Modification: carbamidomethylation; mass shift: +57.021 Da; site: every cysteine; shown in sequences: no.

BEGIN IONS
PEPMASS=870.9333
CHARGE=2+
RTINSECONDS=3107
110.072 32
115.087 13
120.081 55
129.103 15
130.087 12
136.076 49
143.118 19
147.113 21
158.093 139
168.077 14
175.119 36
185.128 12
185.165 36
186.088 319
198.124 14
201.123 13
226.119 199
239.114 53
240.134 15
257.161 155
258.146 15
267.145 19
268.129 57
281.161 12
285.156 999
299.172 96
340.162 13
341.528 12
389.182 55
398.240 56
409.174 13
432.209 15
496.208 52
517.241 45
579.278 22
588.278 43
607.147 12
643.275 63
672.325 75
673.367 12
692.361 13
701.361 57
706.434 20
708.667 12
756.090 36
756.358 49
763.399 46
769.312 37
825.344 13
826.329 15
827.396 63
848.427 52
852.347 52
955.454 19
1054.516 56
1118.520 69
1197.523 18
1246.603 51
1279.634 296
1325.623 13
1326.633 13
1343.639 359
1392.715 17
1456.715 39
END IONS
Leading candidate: NAVIPQYQALFSM(+15.99)DK
Probability correct: 99%
Alternatives: -
Modified residues: oxidation on M13; Calculated monoisotopic mass: 1739.8553 Da; Intensity explained: 84%; Cleavages seen: 11 of 14; Source protein: ATP-dependent clpX-like chaperone, mitochondrial (CLPX, O76031); Location: 523-537; Taxon: Homo sapiens; Observed mass: 1739.852 Da; Order taken from the database: N1-A2, P5-Q6, M13-D14
Labelled peaks: 285.156: b3, 1343.639: y11, 186.088: b2, 1279.634: y11-CH4SO, 226.119: internal PQ, 257.161: a3, 158.093: a2, 672.325: y11 2+, 1118.520: y9, 643.275: y5, 827.396: y7, 701.361: internal PQYQAL, 268.129: b3-NH3, 398.240: b4, 1054.516: y9-CH4SO, 120.081: immonium F, 389.182: internal PQY, 496.208: y4, 136.076: immonium Y, 756.358: y6, 763.399: y7-CH4SO, 517.241: internal PQYQ, 588.278: internal PQYQA, 1456.715: y12, 579.278: y5-CH4SO, 147.113: y1, 955.454: y8, 267.145: b3-H2O, 1392.715: y12-CH4SO, 432.209: y4-CH4SO, 129.103: y1-H2O, 168.077: b2-H2O, 198.124: internal PQ-CO, 1326.633: y11-H2O iso1, 409.174: y3, 692.361: y6-CH4SO, 1325.623: y11-H2O, 185.128: internal AL, 130.087: y1-NH3

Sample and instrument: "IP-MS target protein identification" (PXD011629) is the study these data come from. Enzyme: trypsin. Fragmentation = HCD.